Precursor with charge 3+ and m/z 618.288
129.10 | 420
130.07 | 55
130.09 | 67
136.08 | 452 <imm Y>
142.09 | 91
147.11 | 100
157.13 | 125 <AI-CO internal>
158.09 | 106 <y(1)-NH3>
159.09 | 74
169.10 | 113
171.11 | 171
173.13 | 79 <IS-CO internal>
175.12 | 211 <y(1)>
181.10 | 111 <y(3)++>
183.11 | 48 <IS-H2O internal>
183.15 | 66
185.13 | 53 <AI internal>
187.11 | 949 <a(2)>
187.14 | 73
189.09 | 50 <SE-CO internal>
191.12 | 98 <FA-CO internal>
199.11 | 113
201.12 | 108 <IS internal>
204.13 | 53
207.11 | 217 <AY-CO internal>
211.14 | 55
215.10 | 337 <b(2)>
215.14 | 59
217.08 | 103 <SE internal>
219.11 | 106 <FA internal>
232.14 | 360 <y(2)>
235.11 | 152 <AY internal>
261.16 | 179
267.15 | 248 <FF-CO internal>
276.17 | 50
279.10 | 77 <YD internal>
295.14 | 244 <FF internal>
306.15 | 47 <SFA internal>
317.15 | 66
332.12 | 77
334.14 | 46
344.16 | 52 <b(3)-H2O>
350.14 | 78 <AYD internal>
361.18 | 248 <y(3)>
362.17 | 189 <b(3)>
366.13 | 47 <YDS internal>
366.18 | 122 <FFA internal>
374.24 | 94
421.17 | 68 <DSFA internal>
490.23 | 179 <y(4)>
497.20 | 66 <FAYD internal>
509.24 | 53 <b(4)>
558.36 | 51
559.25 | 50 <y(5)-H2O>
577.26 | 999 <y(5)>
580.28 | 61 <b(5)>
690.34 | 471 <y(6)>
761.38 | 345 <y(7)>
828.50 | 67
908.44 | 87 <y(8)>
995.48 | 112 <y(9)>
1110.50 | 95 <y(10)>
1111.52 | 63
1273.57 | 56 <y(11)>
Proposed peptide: DVFFAYDSFAISEEGR
Estimated confidence: confident
PTMs: none
Calculated mass: 1851.8315 Da
Bonds covered: 14 of 15
Protein: Peptidoglycan-associated protein (pal, A0A0K2GHI3)

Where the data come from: The sample was taken from Nitrospira moscoviensis. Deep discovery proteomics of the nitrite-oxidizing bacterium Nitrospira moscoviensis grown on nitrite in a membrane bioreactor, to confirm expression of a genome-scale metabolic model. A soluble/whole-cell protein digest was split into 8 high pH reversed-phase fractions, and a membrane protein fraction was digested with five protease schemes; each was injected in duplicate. Experimental condition: strain: M-1; genome: NZ_CP011801.1; material: cells; medium: NOB mineral salts medium with nitrite; setting: membrane bioreactor, steady state; extract: membrane protein fraction (DDM solubilised). Digestion of the proteins employed trypsin. The measurements were made on Q Exactive.